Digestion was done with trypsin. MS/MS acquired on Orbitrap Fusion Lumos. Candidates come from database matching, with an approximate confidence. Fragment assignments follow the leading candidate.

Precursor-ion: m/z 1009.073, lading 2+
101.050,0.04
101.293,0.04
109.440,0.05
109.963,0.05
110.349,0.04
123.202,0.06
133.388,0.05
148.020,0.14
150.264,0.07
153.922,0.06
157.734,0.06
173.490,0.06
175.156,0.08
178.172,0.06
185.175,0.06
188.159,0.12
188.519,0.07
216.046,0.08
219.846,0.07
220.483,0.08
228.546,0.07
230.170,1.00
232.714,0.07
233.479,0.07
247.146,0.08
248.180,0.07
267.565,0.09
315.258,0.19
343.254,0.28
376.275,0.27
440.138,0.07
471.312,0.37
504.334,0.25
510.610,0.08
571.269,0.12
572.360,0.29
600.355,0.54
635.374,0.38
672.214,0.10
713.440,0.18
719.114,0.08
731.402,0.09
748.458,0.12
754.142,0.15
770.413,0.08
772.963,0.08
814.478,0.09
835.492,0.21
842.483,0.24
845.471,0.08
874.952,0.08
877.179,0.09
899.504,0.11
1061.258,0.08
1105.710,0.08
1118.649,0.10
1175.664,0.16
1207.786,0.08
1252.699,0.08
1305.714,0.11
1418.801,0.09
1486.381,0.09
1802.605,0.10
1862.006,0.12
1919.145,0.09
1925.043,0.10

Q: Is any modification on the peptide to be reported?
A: Yes, namely a TMT 6/10/11-plex tag on the N-terminus and a TMT 6/10/11-plex tag on K14.

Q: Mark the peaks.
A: 376.275 y1 +K(+229.16) | 504.334 y2 +Q | 635.374 y3 +M | 748.458 y4 +I | 835.492 y5 +S | 1118.649 y8 +PSV | 1175.664 y9 +G | 343.254 b1 +(+229.16)-L | 471.312 b2 +Q | 600.355 b3 +E | 713.440 b4 +L | 842.483 b5 +E | 899.504 b6 +G | 315.258 a1 | 572.360 a3 | 230.170 intact tag

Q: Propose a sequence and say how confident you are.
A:
* (+229.16)-LQELEGPSVSIMQK(+229.16) (prob. 99%)

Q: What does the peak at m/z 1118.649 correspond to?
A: The ion y8 accounts for m/z 1118.649: the last 8 residues (PSVSIMQK), charge 1+.

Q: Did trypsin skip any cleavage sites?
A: No.

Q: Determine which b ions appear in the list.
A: b1, b2, b3, b4, b5 and b6.

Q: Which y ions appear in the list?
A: y1, y2, y3, y4, y5, y8 and y9.